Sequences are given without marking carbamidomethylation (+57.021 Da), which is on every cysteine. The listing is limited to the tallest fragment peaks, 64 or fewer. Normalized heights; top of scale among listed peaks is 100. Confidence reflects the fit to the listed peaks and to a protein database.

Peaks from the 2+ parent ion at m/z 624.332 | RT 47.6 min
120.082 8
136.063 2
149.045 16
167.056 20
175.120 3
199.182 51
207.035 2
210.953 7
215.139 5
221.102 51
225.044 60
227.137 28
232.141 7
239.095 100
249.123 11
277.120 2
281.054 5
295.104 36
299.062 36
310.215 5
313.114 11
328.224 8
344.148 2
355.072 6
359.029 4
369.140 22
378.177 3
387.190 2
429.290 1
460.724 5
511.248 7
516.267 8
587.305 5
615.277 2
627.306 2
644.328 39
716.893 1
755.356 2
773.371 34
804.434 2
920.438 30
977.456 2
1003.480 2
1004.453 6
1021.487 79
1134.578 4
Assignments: y1 +R = 175.12, y2 +G = 232.14, y4 +FH = 516.27, y5 +A = 587.31, y6 +G = 644.33, y7 +E = 773.37, y7++ = 387.19, y8 +F = 920.44, y8++ = 460.72, y9 +T = 1021.49, y9++ = 511.25, y10 +I = 1134.58, b3 +IIT = 328.22, y6-NH3 = 627.31, y7-H2O = 755.36, y9-H2O = 1003.48, y9-NH3 = 1004.45, b3-H2O = 310.22, a2 = 199.18, int(IT) = 215.14, int(TF) = 249.12, int(FE) = 277.12, immonium F = 120.08
Proposed peptides:
1. IITFEGAFHGR (0.99)
Formula: C58H86N16O15 | Monoisotopic mass: 1246.6459 Da | Bonds covered: 9 of 10 | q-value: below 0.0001 | Protein's organism: Brucella abortus | Measured neutral mass: 1246.649 Da | Order taken from the database: F8-H9

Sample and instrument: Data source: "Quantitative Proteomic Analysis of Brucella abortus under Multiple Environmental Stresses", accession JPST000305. The sample under study is from Brucella abortus. Sample conditions: strain: 104-M; material: cells. Proteolysis was carried out with trypsin. Note that the instrument was Q Exactive.